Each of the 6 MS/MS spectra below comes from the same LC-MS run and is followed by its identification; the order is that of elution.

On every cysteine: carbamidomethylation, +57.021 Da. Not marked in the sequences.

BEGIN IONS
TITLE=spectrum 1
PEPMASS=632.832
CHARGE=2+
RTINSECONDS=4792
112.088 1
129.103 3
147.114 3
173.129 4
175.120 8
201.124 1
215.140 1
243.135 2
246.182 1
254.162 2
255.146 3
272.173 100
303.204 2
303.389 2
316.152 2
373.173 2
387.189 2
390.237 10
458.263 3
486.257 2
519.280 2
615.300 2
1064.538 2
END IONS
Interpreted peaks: 147.11 y1; 246.18 y2; 1064.54 y9; 201.12 b2; 316.15 b3; 387.19 b4; 129.10 y1-H2O; 173.13 a2
Match: SLDAEFQEVVK
Estimated confidence: fairly high

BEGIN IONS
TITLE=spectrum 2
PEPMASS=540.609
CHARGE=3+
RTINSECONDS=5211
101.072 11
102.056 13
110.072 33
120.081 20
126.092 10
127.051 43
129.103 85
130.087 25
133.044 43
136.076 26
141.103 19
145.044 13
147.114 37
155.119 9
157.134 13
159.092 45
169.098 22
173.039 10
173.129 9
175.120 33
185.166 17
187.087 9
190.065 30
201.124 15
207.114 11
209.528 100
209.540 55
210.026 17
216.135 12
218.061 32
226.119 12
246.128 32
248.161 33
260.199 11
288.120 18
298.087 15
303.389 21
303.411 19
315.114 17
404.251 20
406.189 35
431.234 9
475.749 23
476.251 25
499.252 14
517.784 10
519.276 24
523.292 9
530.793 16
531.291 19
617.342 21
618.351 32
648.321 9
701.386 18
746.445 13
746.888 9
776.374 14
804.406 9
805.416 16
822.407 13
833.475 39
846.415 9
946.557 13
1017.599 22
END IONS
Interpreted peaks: 147.11 y1; 248.16 y2; 404.25 y4; 519.28 y5; 618.35 y6; 746.45 y7; 833.48 y8; 946.56 y9; 1017.60 y10; 617.34 y12²⁺; 701.39 y14²⁺; 218.06 b2; 315.11 b3; 129.10 y1-H2O; 130.09 y1-NH3; 133.04 a1; 190.07 a2; 226.12 internal GPA; 288.12 internal ASE; 102.06 E immonium
Match: CGPASEALSKVDGVTK with an M+1 precursor
Estimated confidence: fairly high

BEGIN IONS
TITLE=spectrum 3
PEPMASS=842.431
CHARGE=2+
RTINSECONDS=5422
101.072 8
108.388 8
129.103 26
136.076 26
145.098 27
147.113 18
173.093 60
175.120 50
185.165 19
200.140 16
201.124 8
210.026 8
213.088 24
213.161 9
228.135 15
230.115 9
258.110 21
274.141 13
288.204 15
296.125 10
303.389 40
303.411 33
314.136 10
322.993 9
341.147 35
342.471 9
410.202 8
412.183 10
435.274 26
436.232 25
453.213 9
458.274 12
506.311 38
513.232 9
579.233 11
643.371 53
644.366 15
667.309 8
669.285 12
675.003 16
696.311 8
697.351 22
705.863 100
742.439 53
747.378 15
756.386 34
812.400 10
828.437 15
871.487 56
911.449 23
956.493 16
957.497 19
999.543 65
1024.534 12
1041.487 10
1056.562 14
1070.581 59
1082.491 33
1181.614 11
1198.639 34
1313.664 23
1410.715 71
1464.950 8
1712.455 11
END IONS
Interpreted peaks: 175.12 y1; 288.20 y2; 435.27 y3; 506.31 y4; 643.37 y5; 742.44 y6; 871.49 y7; 999.54 y8; 1070.58 y9; 1198.64 y10; 1313.66 y11; 1410.72 y12; 705.86 y12²⁺; 756.39 y13²⁺; 173.09 b2; 274.14 b3; 1041.49 b10; 1181.61 y10-NH3; 697.35 y12-NH3²⁺; 747.38 y13-H2O²⁺; 667.31 b7-H2O; 145.10 a2; 213.09 internal PD; 230.12 internal QE-CO; 258.11 internal QE; 296.13 internal TPD-H2O; 314.14 internal TPD; 341.15 internal PDQ; 412.18 internal PDQA; 669.29 internal PDQAQE; 101.07 Q immonium
Match: TATPDQAQEVHAFLR
Estimated confidence: high

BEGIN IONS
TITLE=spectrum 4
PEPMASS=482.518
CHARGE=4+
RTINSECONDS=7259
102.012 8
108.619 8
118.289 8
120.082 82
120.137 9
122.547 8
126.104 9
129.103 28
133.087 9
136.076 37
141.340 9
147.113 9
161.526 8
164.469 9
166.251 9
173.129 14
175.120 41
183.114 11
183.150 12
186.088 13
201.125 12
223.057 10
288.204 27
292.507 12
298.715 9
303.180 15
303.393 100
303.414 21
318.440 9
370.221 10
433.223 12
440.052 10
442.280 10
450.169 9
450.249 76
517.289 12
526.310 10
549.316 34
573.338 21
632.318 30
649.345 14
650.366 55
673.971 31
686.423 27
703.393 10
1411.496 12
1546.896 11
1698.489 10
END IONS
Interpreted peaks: 175.12 y1; 303.18 y2; 450.25 y3; 549.32 y4; 650.37 y5; 370.22 b3; 517.29 b4; 632.32 b5; 433.22 y3-NH3; 703.39 y6-H2O; 120.08 F immonium
Match: RVNFDKFGQLATVFQR with an M+1 precursor
Estimated confidence: high

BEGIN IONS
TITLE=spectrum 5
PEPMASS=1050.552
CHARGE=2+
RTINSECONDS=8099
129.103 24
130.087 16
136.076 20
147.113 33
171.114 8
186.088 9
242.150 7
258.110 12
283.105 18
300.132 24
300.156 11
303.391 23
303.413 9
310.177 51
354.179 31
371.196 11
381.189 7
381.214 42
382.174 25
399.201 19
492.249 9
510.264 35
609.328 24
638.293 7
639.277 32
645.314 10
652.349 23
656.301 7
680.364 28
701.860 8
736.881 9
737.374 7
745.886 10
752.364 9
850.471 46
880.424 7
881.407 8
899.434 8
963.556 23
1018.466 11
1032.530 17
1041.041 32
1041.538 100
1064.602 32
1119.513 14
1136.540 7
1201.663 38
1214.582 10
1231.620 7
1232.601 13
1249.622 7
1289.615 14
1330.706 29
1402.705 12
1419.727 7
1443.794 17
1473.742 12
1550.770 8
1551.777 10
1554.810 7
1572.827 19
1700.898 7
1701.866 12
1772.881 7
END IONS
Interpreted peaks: 147.11 y1; 310.18 y2; 381.21 y3; 609.33 y5; 680.36 y6; 850.47 y8; 963.56 y9; 1064.60 y10; 1201.66 y11; 1330.71 y12; 1443.79 y13; 1572.83 y14; 1700.90 y15; 186.09 b2; 300.13 b3; 399.20 b4; 656.30 b6; 1136.54 b10; 1249.62 b11; 1419.73 b13; 745.89 b14²⁺; 129.10 y1-H2O; 130.09 y1-NH3; 492.25 y4-H2O; 1554.81 y14-H2O; 283.11 b3-NH3; 381.19 b4-H2O; 382.17 b4-NH3; 638.29 b6-H2O; 639.28 b6-NH3; 752.36 b7-NH3; 880.42 b8-H2O; 881.41 b8-NH3; 1018.47 b9-NH3; 1119.51 b10-NH3; 1231.62 b11-H2O; 1232.60 b11-NH3; 1289.62 b12-NH3; 645.31 b12-NH3²⁺; 1402.71 b13-NH3; 701.86 b13-NH3²⁺; 1473.74 b14-NH3; 736.88 b14-H2O²⁺; 737.37 b14-NH3²⁺; 1701.87 b16-NH3; 1772.88 b17-NH3; 1041.04 parent-H2O²⁺; 1041.54 parent-NH3²⁺; 171.11 internal IG; 242.15 internal GLA; 258.11 internal QE; 300.16 internal AVE; 371.20 internal QEL; 136.08 Y immonium
Match: QGNVQELEHTIGLAVEAYK with an M+1 precursor
Estimated confidence: high

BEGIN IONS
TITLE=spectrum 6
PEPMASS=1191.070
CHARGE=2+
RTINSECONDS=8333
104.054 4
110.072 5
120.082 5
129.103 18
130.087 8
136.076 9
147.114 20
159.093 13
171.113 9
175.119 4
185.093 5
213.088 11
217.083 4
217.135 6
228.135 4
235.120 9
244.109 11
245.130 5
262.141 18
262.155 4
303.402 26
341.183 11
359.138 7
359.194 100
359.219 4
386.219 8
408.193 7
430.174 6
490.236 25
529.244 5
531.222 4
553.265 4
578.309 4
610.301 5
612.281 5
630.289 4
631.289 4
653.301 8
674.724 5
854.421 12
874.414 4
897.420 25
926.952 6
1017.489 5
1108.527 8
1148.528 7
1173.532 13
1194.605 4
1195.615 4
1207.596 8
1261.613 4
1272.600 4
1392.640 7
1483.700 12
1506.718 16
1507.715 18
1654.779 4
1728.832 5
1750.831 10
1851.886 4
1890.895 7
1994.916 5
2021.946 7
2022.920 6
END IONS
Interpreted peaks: 147.11 y1; 262.14 y2; 359.19 y3; 490.24 y4; 653.30 y5; 897.42 y7; 1173.53 y9; 1272.60 y10; 1506.72 y12; 1750.83 y14; 1851.89 y15; 171.11 b2; 228.14 b3; 529.24 b5; 630.29 b6; 874.41 b8; 1108.53 b10; 1207.60 b11; 1483.70 b13; 1890.90 b16; 2021.95 b17; 129.10 y1-H2O; 130.09 y1-NH3; 341.18 y3-H2O; 1392.64 y11-NH3; 612.28 b6-H2O; 185.09 internal PD-CO; 213.09 internal PD; 217.08 internal DT; 217.14 internal PF-CO; 235.12 internal PH; 244.11 internal GW; 245.13 internal PF; 359.14 internal GWD; 408.19 internal PFY; 430.17 internal AGWD; 578.31 internal PFPHV; 610.30 internal PHVFE; 104.05 M immonium; 110.07 H immonium; 120.08 F immonium; 136.08 Y immonium; 159.09 W immonium; 631.29 b6 13C; 1507.72 y12 13C
Match: VAGWDTPFPHVFEPFYMPDK with an M+1 precursor
Estimated confidence: high

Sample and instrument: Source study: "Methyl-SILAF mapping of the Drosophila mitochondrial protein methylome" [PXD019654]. This sample is of Drosophila melanogaster origin. The study maps mitochondrial protein methylation in Drosophila larvae using stable isotope labelling of amino acids in flies (methyl-SILAF) on holidic food. These runs appear to test whether folate species contribute methyl groups to proteins: larvae were fed heavy-labelled serine and total lysates were compared with a background run. Digest: trypsin. Ions fragmented via HCD.